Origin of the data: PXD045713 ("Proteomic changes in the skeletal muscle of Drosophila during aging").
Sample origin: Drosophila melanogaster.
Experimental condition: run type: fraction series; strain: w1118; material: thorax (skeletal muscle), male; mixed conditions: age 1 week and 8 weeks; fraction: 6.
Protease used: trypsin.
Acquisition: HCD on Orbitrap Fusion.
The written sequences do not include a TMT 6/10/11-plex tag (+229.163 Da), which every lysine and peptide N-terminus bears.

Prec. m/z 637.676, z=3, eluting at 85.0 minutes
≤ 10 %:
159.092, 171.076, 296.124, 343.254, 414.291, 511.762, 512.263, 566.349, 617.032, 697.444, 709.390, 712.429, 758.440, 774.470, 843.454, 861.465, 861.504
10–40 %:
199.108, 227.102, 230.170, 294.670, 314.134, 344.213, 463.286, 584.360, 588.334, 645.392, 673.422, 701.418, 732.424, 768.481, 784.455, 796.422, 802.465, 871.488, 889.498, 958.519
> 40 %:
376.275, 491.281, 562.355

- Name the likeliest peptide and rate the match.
  NFPLTSPESM[Oxidation]WK (high, 99%)

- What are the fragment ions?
  376.275 y1 | 562.355 y2 | 709.390 y3 | 796.422 y4 | 511.762 y6²⁺ | 344.213 b1 | 491.281 b2 | 588.334 b3 | 701.418 b4 | 802.465 b5 | 889.498 b6 | 645.392 y3-CH4SO | 732.424 y4-CH4SO | 861.465 y5-CH4SO | 958.519 y6-CH4SO | 784.455 b5-H2O | 871.488 b6-H2O | 463.286 a2 | 673.422 a4 | 774.470 a5 | 861.504 a6 | 199.108 int(PE-CO) | 227.102 int(PE) | 296.124 int(SPE-H2O) | 314.134 int(SPE) | 159.092 immonium W | 230.170 intact tag | 512.263 y6²⁺+i

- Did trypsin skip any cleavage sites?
  Count: 0.

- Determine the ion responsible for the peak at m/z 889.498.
  m/z 889.498, ion b6, the first 6 residues (NFPLTS), charge 1+.

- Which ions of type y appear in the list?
  y1, y2, y3, y4 and y6.